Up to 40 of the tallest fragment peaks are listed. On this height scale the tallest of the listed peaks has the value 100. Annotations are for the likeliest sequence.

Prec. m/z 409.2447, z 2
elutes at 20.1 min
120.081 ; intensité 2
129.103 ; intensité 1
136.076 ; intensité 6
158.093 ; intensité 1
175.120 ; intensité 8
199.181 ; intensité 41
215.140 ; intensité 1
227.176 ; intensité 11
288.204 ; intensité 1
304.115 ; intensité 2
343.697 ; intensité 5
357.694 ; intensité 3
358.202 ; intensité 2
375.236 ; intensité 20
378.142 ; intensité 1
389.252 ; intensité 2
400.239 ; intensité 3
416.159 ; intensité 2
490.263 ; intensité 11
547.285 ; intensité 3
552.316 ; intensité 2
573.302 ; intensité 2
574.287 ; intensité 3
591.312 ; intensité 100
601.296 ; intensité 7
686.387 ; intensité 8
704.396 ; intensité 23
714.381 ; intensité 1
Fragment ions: 175.120 -> y1 +R | 288.204 -> y2 +I | 375.236 -> y3 +S | 490.263 -> y4 +D | 591.312 -> y5 +T | 704.396 -> y6 +L | 227.176 -> b2 +LL | 158.093 -> y1-NH3 | 573.302 -> y5-H2O | 574.287 -> y5-NH3 | 686.387 -> y6-H2O | 343.697 -> y6-H2O++ | 199.181 -> a2 | 400.239 -> precursor-H2O++ | 215.140 -> int(LT) | 304.115 -> int(TDS)
Top candidate: LLTDSIR, probability 0.99
Modified residues: none
Chemical formula: C35H64N10O12
Calculated monoisotopic mass: 816.4705 Da
Explained intensity: 88%
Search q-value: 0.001
From protein: Probable membrane transporter protein (SAMN02745219_00146, A0A1M6AHI6)
Residues the ladder does not order: none

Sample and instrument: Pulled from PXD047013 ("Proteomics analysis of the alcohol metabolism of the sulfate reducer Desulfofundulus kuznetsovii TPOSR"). The material is from Desulfofundulus sp. TPOSR. Recorded for this sample: strain: TPOSR (DSM 110707); genome: GCF_011393055.1; material: cells; treatment: lactate (20 mM) as electron donor; time: mid-exponential phase. Digestion protease: trypsin. MS/MS on Orbitrap Exploris 480, fragmentation by HCD.